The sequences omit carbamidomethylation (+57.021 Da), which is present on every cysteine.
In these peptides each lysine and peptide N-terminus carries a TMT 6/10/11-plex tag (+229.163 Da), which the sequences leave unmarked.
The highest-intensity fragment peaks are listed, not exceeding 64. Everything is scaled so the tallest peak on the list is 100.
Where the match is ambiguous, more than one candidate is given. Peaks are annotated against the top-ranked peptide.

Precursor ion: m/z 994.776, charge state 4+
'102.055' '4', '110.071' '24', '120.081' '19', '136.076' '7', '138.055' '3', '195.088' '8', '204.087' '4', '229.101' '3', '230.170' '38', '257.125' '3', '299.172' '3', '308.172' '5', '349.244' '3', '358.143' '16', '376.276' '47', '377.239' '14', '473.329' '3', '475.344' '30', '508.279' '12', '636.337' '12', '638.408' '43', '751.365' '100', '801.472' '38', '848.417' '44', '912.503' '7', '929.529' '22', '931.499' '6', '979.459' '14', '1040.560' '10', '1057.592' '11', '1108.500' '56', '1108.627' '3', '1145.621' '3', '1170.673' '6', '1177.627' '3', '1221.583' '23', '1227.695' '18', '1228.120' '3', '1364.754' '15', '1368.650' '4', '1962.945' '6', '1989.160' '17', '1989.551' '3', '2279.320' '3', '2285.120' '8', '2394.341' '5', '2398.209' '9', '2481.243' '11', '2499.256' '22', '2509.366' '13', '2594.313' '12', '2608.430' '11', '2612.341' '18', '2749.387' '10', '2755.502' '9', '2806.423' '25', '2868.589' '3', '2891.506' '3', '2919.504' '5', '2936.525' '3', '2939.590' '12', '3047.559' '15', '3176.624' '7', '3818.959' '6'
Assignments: y1 +K 376.276, y2 +V 475.344, y3 +Y 638.408, y4 +Y 801.472, y5 +Q 929.529, y6 +Q 1057.592, y7 +L 1170.673, y8 +G 1227.695, y9 +H 1364.754, y15 2279.320, y16 +D 2394.341, y17 +D 2509.366, y18 +V 2608.430, y19 +F 2755.502, y20 +I 2868.589, b1 +F 377.239, b2 +M 508.279, b3 +Q 636.337, b4 +D 751.365, b5 +P 848.417, b6 +M 979.459, b7 +E 1108.500, b8 +I 1221.583, b9 +F 1368.650, b15 2285.120, b16 +L 2398.209, b17 +T 2499.256, b18 +L 2612.341, b19 +H 2749.387, b20 +G 2806.423, b21 +L 2919.504, b22 +Q 3047.559, y5-NH3 912.503, y6-NH3 1040.560, b17-H2O 2481.243, b18-H2O 2594.313, a1 349.244, a21 2891.506, int HG 195.088, int PM 229.101, int QQ 257.125, int GLQ 299.172, int LHG 308.172, int PME 358.143, immonium E 102.055, immonium H 110.071, immonium F 120.081, immonium Y 136.076, whole tag 230.170
Rank 1: FMQDPMEIFVDDETKLTLHGLQQYYVK
Reliability: 99%
Also possible: n/a
Molecular formula: C174[13C]12H286N37[15N]3O51S2
Calculated mass: 3975.0771 Da
Explained intensity: 91%
Cleavages seen: 24 of 26
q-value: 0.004
Source protein: Spliceosome RNA helicase DDX39B (DDX39B, Q13838)
Protein positions: 242-268
Protein's organism: Homo sapiens
Precursor neutral mass: 3975.075 Da

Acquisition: The sample comes from Homo sapiens. Conditions of this sample: material: esophageal biopsy; multiplexed: Barrett's esophagus, paired adjacent normal and non-Barrett's control biopsies. Proteins were proteolysed with trypsin. Mass spectrometer: Q Exactive HF-X. The software merged each recognised isotope cluster into one peak at charge 1.